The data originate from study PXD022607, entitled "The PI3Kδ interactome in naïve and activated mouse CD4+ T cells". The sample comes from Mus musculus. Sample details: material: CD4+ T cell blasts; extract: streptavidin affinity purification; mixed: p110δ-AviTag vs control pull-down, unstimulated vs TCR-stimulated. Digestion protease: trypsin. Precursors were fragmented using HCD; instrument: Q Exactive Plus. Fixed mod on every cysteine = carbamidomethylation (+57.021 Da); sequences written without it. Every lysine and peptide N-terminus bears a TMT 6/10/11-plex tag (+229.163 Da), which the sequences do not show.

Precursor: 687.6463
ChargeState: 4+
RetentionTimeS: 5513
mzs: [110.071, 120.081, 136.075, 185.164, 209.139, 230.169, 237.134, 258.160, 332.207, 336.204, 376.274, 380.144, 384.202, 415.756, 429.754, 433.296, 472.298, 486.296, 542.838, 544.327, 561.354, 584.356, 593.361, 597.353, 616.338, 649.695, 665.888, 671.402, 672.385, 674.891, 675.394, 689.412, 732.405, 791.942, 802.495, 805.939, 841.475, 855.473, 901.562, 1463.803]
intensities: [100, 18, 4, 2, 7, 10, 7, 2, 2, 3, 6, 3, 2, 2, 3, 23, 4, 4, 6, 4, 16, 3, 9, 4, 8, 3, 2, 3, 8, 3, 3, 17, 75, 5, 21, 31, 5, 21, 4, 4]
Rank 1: ERVPFILTYDFVHVIQQGK (prob. 99%)
Mods: only the fixed ones; Elemental formula: C124[13C]8H205N29[15N]2O32; Theoretical neutral mass: 2746.5576 Da; Precursor mass error: -0.5 ppm; Cleavages seen: 15 of 18; Residues the ladder does not order: E1-R2, V3-F5
Annotated peaks: imm H (110.071) | b10^2+ (732.405) | b11^2+ (805.939) | y2 (433.296) | b12^2+ (855.473) | y5 (802.495) | imm F (120.081) | y4 (689.412) | y3 (561.354) | whole tag (230.169) | b8^2+ (593.361) | b13^3+ (616.338) | y4-NH3 (672.385) | int. VH-CO (209.139) | int. VH (237.134) | y1 (376.274) | b7^2+ (542.838) | b5-NH3 (841.475) | b6^2+ (486.296) | b10 (1463.803) | y6 (901.562) | y3-NH3 (544.327) | imm Y (136.075) | b3-NH3 (597.353) | int. VHV (336.204) | b5^2+ (429.754) | int. TYD (380.144) | b8-H2O^2+ (584.356) | y4-H2O (671.402) | b9^2+ iso1 (675.394) | b9^2+ (674.891) | b2^2+ (258.160) | b9-H2O^2+ (665.888) | int. FVH (384.202)